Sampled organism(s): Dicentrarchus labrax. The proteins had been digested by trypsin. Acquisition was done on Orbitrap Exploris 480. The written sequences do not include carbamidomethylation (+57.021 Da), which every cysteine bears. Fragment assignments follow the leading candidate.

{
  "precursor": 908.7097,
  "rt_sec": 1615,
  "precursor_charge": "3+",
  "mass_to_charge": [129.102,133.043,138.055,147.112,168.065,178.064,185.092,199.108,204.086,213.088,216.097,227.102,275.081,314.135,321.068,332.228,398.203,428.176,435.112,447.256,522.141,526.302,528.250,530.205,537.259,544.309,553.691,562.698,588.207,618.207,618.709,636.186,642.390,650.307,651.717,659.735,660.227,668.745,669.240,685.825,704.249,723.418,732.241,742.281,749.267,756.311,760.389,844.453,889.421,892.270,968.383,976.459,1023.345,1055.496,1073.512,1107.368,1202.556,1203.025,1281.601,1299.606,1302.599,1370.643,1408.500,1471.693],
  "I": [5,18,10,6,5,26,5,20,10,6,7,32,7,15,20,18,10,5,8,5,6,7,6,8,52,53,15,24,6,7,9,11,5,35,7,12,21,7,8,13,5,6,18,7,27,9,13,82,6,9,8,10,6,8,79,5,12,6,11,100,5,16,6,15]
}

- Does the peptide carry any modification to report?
  The answer is yes: deamidation on N21.

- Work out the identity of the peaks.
  147.112 is y1 +K | 332.228 is y3 +GK | 447.256 is y4 +N[Deamidated] | 544.309 is y5 +P | 760.389 is y7 +SE | 889.421 is y8 +E | 976.459 is y9 +S | 1073.512 is y10 +P | 537.259 is y10++ | 1202.556 is y11 +E | 1299.606 is y12 +P | 650.307 is y12++ | 1370.643 is y13 +A | 685.825 is y13++ | 1471.693 is y14 +T | 321.068 is b2 +CC | 435.112 is b3 +N | 522.141 is b4 +S | 636.186 is b5 +N | 749.267 is b6 +L | 1023.345 is b8 +CN | 129.102 is y1-H2O | 1055.496 is y10-H2O | 528.250 is y10-H2O++ | 1281.601 is y12-H2O | 732.241 is b6-NH3 | 892.270 is b7-NH3 | 1107.368 is b9-NH3 | 1408.500 is b12-NH3 | 133.043 is a1 | 185.092 is PS internal | 199.108 is PE-CO internal | 213.088 is PN[Deamidated] internal | 216.097 is NT internal | 227.102 is PE internal | 275.081 is CN internal | 314.135 is EPS internal | 398.203 is PN[Deamidated]GK internal

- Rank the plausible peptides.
  CCNSNLCNTETAPEPSESEPN[Deamidated]GKK
Confidence: 98%

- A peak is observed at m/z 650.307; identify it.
  The peak at m/z 650.307 is y12++: the last 12 residues (PEPSESEPNGKK), charge 2+.

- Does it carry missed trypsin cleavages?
  1 missed, following K23.

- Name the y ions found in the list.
  y1, y3, y4, y5, y7, y8, y9, y10, y11, y12, y13 and y14.

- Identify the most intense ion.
  Peak m/z 1299.606 -> y12: the last 12 residues (PEPSESEPNGKK), charge 1+.